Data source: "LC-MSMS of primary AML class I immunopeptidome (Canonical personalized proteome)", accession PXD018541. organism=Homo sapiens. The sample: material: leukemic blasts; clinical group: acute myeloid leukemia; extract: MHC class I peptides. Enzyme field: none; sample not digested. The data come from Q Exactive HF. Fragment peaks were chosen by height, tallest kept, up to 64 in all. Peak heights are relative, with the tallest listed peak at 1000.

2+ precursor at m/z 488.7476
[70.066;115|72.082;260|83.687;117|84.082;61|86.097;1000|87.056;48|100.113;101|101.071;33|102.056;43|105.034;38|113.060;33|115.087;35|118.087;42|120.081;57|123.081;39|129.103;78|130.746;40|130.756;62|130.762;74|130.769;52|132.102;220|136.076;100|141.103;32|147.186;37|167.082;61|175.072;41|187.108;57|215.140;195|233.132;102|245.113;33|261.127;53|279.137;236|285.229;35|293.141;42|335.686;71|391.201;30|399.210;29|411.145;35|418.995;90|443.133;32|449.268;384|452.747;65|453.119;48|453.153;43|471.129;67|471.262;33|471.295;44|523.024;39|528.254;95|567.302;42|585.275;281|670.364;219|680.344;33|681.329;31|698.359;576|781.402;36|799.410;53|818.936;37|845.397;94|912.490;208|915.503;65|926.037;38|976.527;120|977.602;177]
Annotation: y1+ +I at 132.102, y2+ +M[Oxidation] at 279.137, b3+ +NRQ at 399.210, b4+ +E at 528.254, b5+ +G at 585.275, b5++ at 293.141, b6+ +L at 698.359, b7+ +M[Oxidation] at 845.397, y2-CH4SO+ at 215.140, y2-H2O+ at 261.127, b6-H2O+ at 680.344, b6-NH3+ at 681.329, a1+ at 87.056, a6+ at 670.364, L/I immonium at 86.097, Q immonium at 101.071, E immonium at 102.056
Candidates, best first:
1. NRQEGLM[Oxidation]I (99%)
Chemical formula: C39H69N13O14S; From protein: Pleckstrin (PLEK, P08567); Measured neutral mass: 975.481 Da